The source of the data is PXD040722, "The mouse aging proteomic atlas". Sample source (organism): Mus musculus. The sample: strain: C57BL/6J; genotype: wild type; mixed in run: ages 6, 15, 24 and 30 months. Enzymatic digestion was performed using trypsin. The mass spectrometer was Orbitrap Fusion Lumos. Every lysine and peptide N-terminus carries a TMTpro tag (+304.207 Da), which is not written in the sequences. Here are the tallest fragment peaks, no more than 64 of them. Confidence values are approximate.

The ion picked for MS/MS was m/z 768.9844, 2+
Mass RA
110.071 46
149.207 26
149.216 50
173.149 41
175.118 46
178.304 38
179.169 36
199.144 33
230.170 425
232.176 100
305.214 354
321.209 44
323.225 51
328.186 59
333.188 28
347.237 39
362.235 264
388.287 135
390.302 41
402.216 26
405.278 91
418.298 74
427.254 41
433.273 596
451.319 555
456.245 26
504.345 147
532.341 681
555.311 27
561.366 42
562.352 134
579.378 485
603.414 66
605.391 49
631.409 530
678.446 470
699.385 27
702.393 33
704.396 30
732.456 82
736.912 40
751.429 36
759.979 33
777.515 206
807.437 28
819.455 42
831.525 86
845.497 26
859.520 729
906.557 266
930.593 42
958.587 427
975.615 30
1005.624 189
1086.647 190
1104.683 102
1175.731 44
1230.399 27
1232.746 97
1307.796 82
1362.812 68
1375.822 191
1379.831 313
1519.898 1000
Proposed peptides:
1. GAVVEVVQK (high)
Modifications: only the fixed ones
Error: +0.7 ppm
Share of listed intensity explained: 66%
Bond coverage: 8 of 8
Source protein: SH3 and PX domain-containing protein 2B (Sh3pxd2b, A2AAY5)
Organism: Mus musculus
Order not fixed by the main ion series: none
Annotation: 199.144 int VV, 305.214 whole tag, 328.186 int VVE, 362.235 b1+, 405.278 a2+, 427.254 int VVEV, 433.273 b2+, 451.319 y1+, 456.245 int EVVQ, 504.345 a3+, 532.341 b3+, 561.366 y2-H2O+, 562.352 y2-NH3+, 579.378 y2+, 603.414 a4+, 631.409 b4+, 678.446 y3+, 759.979 prec-H2O++, 777.515 y4+, 831.525 a6+, 859.520 b6+, 906.557 y5+, 930.593 a7+, 958.587 b7+, 1005.624 y6+, 1086.647 b8+, 1104.683 y7+, 1175.731 y8+